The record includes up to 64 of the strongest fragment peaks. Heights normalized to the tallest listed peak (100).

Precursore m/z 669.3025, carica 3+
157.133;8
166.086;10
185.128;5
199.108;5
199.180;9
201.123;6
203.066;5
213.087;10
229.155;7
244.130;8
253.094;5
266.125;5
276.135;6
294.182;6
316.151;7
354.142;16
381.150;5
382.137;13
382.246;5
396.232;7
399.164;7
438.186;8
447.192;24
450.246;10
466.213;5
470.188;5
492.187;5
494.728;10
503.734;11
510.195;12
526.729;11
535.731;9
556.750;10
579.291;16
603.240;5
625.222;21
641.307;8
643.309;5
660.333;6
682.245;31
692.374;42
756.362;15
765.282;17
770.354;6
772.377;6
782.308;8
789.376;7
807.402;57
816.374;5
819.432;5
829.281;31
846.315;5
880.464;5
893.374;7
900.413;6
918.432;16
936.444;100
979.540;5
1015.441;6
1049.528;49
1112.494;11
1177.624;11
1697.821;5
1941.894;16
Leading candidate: (ac)-SDHQDGM(ox)KLEDIERQF - 99%
Molecular formula: C83H128N24O32S | Precursor mass error: +0.5 ppm | From protein: Splicing factor U2AF 65 kDa subunit (uaf-1, P90978) | Organism: Caenorhabditis elegans
Ions assigned:
166.086 → y1
253.094 → int DH
266.125 → int HQ
276.135 → y2-H2O
354.142 → a3
381.150 → int DHQ
382.137 → b3
450.246 → y3
470.188 → b8-H2O++
492.187 → b4-H2O
510.195 → b4
526.729 → b9-H2O++
535.731 → b9++
579.291 → y4
625.222 → b5
682.245 → b6
692.374 → y5
765.282 → b7-CH4SO
807.402 → y6
829.281 → b7
893.374 → b8-CH4SO
918.432 → y7-H2O
936.444 → y7
1049.528 → y8
1177.624 → y9
1697.821 → y14-CH4SO

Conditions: This sample is of Caenorhabditis elegans origin. The sample was digested using chymotrypsin.